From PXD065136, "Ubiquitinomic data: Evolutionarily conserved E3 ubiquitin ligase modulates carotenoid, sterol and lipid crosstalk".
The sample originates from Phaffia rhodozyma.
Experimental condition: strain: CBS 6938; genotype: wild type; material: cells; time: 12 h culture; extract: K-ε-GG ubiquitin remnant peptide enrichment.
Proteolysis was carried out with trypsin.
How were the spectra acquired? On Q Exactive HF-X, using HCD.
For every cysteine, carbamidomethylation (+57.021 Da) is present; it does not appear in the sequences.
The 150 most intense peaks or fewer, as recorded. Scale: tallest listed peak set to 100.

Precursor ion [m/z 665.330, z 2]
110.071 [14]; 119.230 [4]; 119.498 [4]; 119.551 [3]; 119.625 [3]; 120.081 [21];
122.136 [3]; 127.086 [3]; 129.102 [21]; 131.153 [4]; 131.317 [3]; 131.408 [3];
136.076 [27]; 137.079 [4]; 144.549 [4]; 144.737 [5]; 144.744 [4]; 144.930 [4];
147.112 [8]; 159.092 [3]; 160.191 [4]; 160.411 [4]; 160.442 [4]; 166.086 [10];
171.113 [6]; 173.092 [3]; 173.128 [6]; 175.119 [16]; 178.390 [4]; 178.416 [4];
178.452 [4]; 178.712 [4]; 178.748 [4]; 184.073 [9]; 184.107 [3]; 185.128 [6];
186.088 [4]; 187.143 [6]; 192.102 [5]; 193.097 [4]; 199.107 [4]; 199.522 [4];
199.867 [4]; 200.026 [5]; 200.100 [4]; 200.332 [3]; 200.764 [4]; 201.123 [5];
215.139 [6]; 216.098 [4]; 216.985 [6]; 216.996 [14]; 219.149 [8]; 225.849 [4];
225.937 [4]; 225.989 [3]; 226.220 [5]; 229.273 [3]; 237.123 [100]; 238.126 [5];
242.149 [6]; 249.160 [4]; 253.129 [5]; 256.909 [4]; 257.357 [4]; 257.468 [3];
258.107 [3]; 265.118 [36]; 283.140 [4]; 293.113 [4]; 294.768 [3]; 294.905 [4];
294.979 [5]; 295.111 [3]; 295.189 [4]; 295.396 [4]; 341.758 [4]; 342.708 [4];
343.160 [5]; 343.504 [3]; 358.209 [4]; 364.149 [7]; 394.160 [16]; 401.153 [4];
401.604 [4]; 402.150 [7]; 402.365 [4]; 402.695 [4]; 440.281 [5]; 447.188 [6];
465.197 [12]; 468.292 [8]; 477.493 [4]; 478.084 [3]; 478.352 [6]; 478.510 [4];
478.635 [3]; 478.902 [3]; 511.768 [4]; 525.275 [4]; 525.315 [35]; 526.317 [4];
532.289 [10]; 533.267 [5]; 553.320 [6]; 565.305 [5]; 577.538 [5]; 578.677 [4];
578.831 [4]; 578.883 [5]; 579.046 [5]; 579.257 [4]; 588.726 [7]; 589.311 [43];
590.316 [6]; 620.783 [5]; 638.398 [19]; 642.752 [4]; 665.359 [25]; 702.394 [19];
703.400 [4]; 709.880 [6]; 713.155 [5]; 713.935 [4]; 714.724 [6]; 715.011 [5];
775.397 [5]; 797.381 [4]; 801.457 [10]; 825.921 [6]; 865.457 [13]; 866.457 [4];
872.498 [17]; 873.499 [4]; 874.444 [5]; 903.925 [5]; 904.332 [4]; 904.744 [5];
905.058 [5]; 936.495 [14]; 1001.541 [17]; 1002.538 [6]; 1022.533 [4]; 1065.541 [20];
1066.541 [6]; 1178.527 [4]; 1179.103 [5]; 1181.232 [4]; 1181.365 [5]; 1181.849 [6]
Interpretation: TYEAYLGPLM[Oxidation]R
Confidence in the match: 99%
PTMs: oxidation on M10
Molecular formula: C60H92N14O18S
Share of listed intensity explained: 44%
Source protein: Predicted ER membrane protein (A0A0F7SWA0)
Order not shown by the fragments: T1-Y2, P8-M10
Annotated peaks: y1+ +R at 175.119, y4+ +PLM[Oxidation] at 532.289, y5+ +G at 589.311, y6+ +L at 702.394, y7+ +Y at 865.457, y8+ +A at 936.495, y9+ +E at 1065.541, y9++ at 533.267, b2+ +TY at 265.118, b3+ +E at 394.160, b4+ +A at 465.197, y4-CH4SO+ at 468.292, y5-CH4SO+ at 525.315, y6-CH4SO+ at 638.398, y7-CH4SO+ at 801.457, y8-CH4SO+ at 872.498, y9-CH4SO+ at 1001.541, b4-H2O+ at 447.188, a2+ at 237.123, internal YEA at 364.149, Imm-Y at 136.076, Imm-Y M+1 at 137.079, a2+ M+1 at 238.126, y5-CH4SO+ M+1 at 526.317, y5+ M+1 at 590.316, y6+ M+1 at 703.400, y7+ M+1 at 866.457, y8-CH4SO+ M+1 at 873.499, y9-CH4SO+ M+1 at 1002.538, y9+ M+1 at 1066.541